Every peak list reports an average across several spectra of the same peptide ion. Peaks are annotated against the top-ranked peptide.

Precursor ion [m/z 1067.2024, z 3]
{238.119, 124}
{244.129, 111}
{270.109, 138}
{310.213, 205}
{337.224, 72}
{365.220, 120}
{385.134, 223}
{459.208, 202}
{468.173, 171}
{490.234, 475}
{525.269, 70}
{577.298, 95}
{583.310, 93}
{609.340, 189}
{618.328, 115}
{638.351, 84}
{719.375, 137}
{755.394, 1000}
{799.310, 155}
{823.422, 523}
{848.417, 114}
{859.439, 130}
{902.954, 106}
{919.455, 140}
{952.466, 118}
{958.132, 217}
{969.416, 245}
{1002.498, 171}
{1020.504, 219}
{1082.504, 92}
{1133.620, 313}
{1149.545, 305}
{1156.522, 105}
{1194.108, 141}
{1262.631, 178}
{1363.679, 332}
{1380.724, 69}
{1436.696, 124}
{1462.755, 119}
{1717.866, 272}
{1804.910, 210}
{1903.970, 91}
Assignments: y4 (490.234); y5 +K (618.328); y6 +T (719.375); y7 +E (848.417); y8 +A (919.455); y9 +T (1020.504); y10 +E (1149.545); y11 +I (1262.631); y12 +T (1363.679); y13 +V (1462.755); y16 +PSA (1717.866); y16(2+) (859.439); y17 +S (1804.910); y17(2+) (902.954); y18 +V (1903.970); y23(2+) (1194.108); y28(2+) (1436.696); y28(3+) (958.132); y2-H2O (244.129); y9-H2O (1002.498); b3-H2O (310.213); internal PGD (270.109); internal PGDD (385.134); internal PTDAVV (583.310)
Candidates: {"ITLPGDDTPTDAVVSPSAVTIETAETKPMDK": "99%"}
Calculated monoisotopic mass: 3198.5854 Da; Share of listed intensity explained: 54%; Bonds covered: 15 of 30

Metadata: Species sampled: Escherichia coli. MS2 fragmentation method: HCD.